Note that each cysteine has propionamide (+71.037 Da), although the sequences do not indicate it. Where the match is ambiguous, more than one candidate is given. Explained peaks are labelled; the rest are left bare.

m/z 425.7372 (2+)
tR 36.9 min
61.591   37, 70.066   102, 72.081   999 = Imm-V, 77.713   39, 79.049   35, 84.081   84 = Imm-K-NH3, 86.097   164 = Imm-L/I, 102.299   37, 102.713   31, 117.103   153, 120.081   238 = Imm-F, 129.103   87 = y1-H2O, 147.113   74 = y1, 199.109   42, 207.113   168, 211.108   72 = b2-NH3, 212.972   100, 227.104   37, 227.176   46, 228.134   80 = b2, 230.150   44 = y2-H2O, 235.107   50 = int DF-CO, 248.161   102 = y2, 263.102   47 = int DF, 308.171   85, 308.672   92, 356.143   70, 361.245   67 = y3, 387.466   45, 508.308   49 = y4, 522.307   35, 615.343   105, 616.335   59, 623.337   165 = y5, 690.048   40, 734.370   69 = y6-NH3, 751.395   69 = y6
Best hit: VQDFLTK, 0.99
Theoretical neutral mass: 849.4596 Da; Intensity explained: 64%; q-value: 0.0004; Protein: Phospholipase B-like 1 (PLBD1, Q9GL30); Protein positions: 132-138; Organism: Bos taurus; Precursor neutral mass: 849.460 Da; Order not shown by the fragments: none

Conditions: Sample organism: Bos taurus. Sample conditions: strain: German Holstein; material: kidney cortex and medulla; medium: total mixed ration, 15% crude protein. Digested with trypsin. Run on Q Exactive HF.